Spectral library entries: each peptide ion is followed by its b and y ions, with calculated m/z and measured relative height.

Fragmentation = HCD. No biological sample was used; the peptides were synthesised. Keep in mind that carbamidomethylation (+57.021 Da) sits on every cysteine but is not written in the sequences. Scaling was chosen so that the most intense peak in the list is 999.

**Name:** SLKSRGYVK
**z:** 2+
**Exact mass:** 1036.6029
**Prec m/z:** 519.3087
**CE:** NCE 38
[147.113, 933] (y1)
[201.123, 162] (b2)
[419.251, 256] (y7++)
[622.367, 132] (y5)
[709.399, 676] (y6)
[792.436, 254] (b7)
[837.494, 999] (y7)
[891.505, 274] (b8)

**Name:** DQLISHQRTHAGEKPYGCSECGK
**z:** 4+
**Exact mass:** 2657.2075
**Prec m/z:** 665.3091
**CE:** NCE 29
[147.113, 62] (y1)
[204.134, 81] (y2)
[244.093, 999] (b2)
[357.177, 394] (b3)
[364.165, 129] (y3)
[470.261, 54] (b4)
[529.208, 311] (y9++)
[580.240, 160] (y5)
[593.255, 55] (y10++)
[621.315, 57] (b16+++)
[655.628, 160] (y17+++)
[701.315, 255] (y18+++)
[721.806, 74] (y13++)
[730.325, 950] (y19+++)
[737.363, 75] (b13++)
[740.270, 48] (y6)
[768.020, 809] (y20+++)
[797.292, 249] (y7)
[801.411, 154] (b14++)
[805.715, 840] (y21+++)
[819.034, 48] (b21+++)
[960.355, 85] (y8)
[1057.408, 261] (y9)

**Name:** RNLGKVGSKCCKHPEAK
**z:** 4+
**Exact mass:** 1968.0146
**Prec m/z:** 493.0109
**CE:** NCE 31
[147.113, 417] (y1)
[218.150, 600] (y2)
[334.714, 335] (b6++)
[363.224, 149] (b7++)
[441.257, 500] (b4)
[444.245, 663] (y4)
[463.580, 241] (b12+++)
[467.564, 199] (y12+++)
[509.266, 241] (b13+++)
[569.352, 390] (b5)
[584.631, 723] (b15+++)
[608.310, 401] (b16+++)
[651.308, 999] (y11++)
[694.866, 300] (b12++)
[700.842, 536] (y12++)

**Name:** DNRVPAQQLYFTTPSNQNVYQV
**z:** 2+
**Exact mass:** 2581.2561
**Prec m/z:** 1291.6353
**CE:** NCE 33
[118.086, 19] (y1)
[230.077, 22] (b2)
[246.145, 332] (y2)
[386.178, 976] (b3)
[409.208, 325] (y3)
[485.247, 999] (b4)
[508.277, 30] (y4)
[582.299, 35] (b5)
[653.337, 251] (b6)
[750.378, 54] (y6)
[781.395, 352] (b7)
[864.421, 37] (y7)
[909.454, 449] (b8)
[980.979, 129] (b17++)
[1022.538, 676] (b9)
[1048.506, 531] (y9)
[1087.535, 43] (b19++)
[1149.553, 90] (y10)
[1185.601, 725] (b10)
[1332.670, 308] (b11)
[1433.717, 142] (b12)
[1534.765, 181] (b13)

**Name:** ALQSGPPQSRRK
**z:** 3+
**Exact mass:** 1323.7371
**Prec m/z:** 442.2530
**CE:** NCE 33
[147.113, 288] (y1)
[185.128, 132] (b2)
[386.233, 158] (y6++)
[434.759, 153] (y7++)
[463.270, 251] (y8++)
[506.786, 999] (y9++)
[554.293, 115] (b6)
[570.815, 959] (y10++)

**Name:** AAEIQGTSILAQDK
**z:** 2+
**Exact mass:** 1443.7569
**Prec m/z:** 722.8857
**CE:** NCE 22
[143.081, 164] (b2)
[147.113, 97] (y1)
[262.140, 113] (y2)
[272.124, 720] (b3)
[385.208, 543] (b4)
[390.198, 152] (y3)
[461.235, 347] (y4)
[513.267, 343] (b5)
[530.785, 75] (y10++)
[570.288, 68] (b6)
[574.320, 213] (y5)
[587.327, 211] (y11++)
[651.849, 160] (y12++)
[671.336, 100] (b7)
[758.368, 99] (b8)
[774.436, 224] (y7)
[871.452, 90] (b9)
[875.483, 185] (y8)
[932.505, 999] (y9)
[984.536, 85] (b10)
[1060.563, 888] (y10)
[1173.647, 218] (y11)

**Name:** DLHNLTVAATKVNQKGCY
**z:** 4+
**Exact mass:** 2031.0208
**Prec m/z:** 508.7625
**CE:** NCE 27
[182.081, 139] (y1)
[229.118, 13] (b2)
[297.156, 13] (b5++)
[328.147, 169] (y5++)
[342.112, 29] (y2)
[347.680, 113] (b6++)
[366.177, 42] (b3)
[397.214, 19] (b7++)
[399.133, 14] (y3)
[413.877, 18] (y11+++)
[432.732, 7] (b8++)
[446.899, 22] (y12+++)
[468.251, 8] (b9++)
[480.220, 98] (b4)
[498.750, 55] (y8++)
[527.228, 37] (y4)
[549.274, 224] (y9++)
[584.793, 424] (y10++)
[593.304, 175] (b5)
[601.977, 11] (y16+++)
[617.656, 20] (b17+++)
[620.311, 999] (y11++)
[632.356, 8] (b12++)
[655.287, 15] (y5)
[669.845, 403] (y12++)
[694.352, 203] (b6)
[720.369, 24] (y13++)
[769.330, 60] (y6)
[793.420, 42] (b7)
[868.398, 65] (y7)
[996.493, 19] (y8)
[1097.541, 7] (y9)

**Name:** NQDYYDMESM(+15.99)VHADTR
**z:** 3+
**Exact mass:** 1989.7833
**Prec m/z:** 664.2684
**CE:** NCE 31
[175.119, 189] (y1)
[243.109, 297] (b2)
[276.167, 999] (y2)
[300.148, 69] (y5++)
[358.136, 245] (b3)
[462.231, 189] (y4)
[596.758, 205] (y10++)
[599.290, 469] (y5)
[654.271, 267] (y11++)
[735.803, 267] (y12++)
[874.848, 84] (y14++)
[932.425, 255] (y8)
[1061.468, 80] (y9)

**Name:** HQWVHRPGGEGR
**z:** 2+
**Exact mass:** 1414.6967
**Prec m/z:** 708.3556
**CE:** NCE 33
[175.119, 294] (y1)
[232.140, 999] (y2)
[266.125, 856] (b2)
[452.204, 232] (b3)
[551.273, 371] (b4)
[572.279, 880] (y6)
[575.797, 317] (y10++)
[639.826, 301] (y11++)
[688.331, 169] (b5)
[844.432, 425] (b6)
[865.439, 174] (y8)
[1184.571, 615] (b10)

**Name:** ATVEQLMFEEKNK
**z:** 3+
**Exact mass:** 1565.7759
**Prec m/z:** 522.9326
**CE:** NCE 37
[147.113, 542] (y1)
[173.092, 559] (b2)
[261.156, 461] (y2)
[389.251, 385] (y3)
[397.706, 81] (y6++)
[463.226, 91] (y7++)
[518.293, 395] (y4)
[519.768, 67] (y8++)
[647.336, 463] (y5)
[648.319, 325] (y10++)
[794.404, 999] (y6)
[925.445, 789] (y7)
[1038.529, 541] (y8)
[1166.587, 65] (y9)

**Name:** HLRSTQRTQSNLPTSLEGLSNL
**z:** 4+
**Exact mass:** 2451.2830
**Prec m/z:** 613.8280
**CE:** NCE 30
[132.102, 616] (y1)
[246.145, 242] (y2)
[298.169, 21] (b5++)
[333.177, 142] (y3)
[437.229, 117] (b11+++)
[440.249, 27] (b7++)
[474.924, 139] (b12+++)
[503.282, 28] (y5)
[507.274, 33] (b13+++)
[540.957, 110] (b14+++)
[554.802, 26] (b9++)
[569.968, 135] (b15+++)
[595.331, 61] (b5)
[598.318, 127] (b10++)
[607.662, 57] (b16+++)
[650.677, 171] (b17+++)
[655.340, 400] (b11++)
[669.684, 186] (b18+++)
[711.882, 999] (b12++)
[723.390, 42] (b6)
[734.721, 83] (y20+++)
[736.389, 78] (b20+++)
[745.409, 79] (y7)
[760.408, 49] (b13++)
[810.932, 196] (b14++)
[832.441, 40] (y8)
[854.448, 552] (b15++)
[910.990, 245] (b16++)
[975.511, 147] (b17++)
[1004.022, 655] (b18++)